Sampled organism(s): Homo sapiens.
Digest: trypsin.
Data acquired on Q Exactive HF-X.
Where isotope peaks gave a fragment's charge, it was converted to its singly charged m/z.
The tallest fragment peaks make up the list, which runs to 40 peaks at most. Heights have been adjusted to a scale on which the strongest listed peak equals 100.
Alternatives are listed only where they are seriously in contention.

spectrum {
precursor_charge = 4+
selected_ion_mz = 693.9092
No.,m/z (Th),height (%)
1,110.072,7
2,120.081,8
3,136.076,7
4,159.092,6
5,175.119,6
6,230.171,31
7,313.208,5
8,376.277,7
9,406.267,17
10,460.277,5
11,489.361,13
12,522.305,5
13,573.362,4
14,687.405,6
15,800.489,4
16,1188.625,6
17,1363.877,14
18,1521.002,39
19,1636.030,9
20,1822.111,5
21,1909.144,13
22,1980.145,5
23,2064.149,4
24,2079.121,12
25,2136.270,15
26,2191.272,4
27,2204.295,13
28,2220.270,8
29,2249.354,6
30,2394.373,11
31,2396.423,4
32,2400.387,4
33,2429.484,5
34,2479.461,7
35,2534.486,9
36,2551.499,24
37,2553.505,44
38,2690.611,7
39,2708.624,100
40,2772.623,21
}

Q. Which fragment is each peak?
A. 376.28 y_1+ +K[TMT6plex]; 489.36 y_2+ +L; 1521.00 y_7+; 1636.03 y_8+ +D; 1822.11 y_9+ +W; 1909.14 y_10+ +S; 2136.27 y_13+ +GGL; 2249.35 y_14+ +I; 2396.42 y_15+ +F; 460.28 b_2-CH4SO+; 573.36 b_3-CH4SO+; 687.41 b_5-CH4SO+; 800.49 b_6-CH4SO+; 1188.63 b_9-CH4SO+; 2220.27 b_14-CH4SO+; 2772.62 precursor+; 120.08 F immonium; 159.09 W immonium; 230.17 tag ion

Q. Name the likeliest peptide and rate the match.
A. [TMT6plex]-M[Oxidation]FIGGLSWDTTK[TMT6plex]K[TMT6plex]DLK[TMT6plex] (0.99)

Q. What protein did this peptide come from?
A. Heterogeneous nuclear ribonucleoprotein D0 (HNRNPD, Q14103), residues 99 to 114.

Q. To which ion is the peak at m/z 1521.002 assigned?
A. m/z 1521.002 = y_7+; the last 7 residues (TTKKDLK), charge 1+.